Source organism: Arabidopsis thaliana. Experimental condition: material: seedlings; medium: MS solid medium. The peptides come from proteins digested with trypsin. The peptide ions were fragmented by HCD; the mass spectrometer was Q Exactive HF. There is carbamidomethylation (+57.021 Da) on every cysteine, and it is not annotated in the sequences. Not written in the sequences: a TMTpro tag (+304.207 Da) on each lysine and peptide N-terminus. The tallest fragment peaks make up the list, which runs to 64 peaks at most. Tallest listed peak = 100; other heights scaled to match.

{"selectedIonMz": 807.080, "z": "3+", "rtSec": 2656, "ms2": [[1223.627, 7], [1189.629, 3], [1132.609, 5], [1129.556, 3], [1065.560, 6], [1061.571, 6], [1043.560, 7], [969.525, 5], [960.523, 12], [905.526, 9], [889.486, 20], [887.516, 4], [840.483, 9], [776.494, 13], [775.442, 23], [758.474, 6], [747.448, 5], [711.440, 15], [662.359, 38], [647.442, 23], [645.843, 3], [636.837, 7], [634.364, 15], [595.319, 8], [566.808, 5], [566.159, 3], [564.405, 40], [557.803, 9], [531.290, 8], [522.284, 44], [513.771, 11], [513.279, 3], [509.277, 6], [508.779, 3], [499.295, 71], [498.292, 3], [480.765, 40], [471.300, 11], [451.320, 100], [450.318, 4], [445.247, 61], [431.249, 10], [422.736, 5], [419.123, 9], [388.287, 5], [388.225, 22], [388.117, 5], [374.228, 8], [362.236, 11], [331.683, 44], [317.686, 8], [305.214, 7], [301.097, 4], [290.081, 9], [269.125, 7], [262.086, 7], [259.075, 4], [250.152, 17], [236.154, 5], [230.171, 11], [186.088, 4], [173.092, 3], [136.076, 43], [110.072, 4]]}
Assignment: GHYLNATAGTCEEM[Oxidation]IK
Estimated confidence: 0.50
Runners-up: GHYLNATAGTCEEM[Oxidation]LK (prob. 0.50)
Observed mass: 2418.218 Da
Interpreted peaks (first sequence): Imm-H 110.07, Imm-Y 136.08, internal-AT 173.09, internal-NA 186.09, b(2)^2 250.15, internal-TC 262.09, internal-CE 290.08, cleaved tag 305.21, b(3)^2 331.68, b(1) 362.24, b(4)^2 388.23, internal-CEE 419.12, b(5)^2 445.25, y(1) 451.32, a(2) 471.30, b(6)^2 480.77, b(2) 499.30, b(7)-18^2 522.28, b(7)^2 531.29, b(8)-18^2 557.80, y(2) 564.41, internal-CEEM[Oxidation] 566.16, b(8)^2 566.81, b(9)^2 595.32, a(3) 634.36, b(10)-18^2 636.84, b(10)^2 645.84, y(3)-64 647.44, b(3) 662.36, y(3) 711.44, a(4) 747.45, b(4) 775.44, y(4) 840.48, b(5) 889.49, y(5)-64 905.53, b(6) 960.52, y(5) 969.53, b(7)-18 1043.56, b(7) 1061.57, y(6)-64 1065.56, y(6) 1129.56, b(8) 1132.61, b(9) 1189.63, y(8)-64 1223.63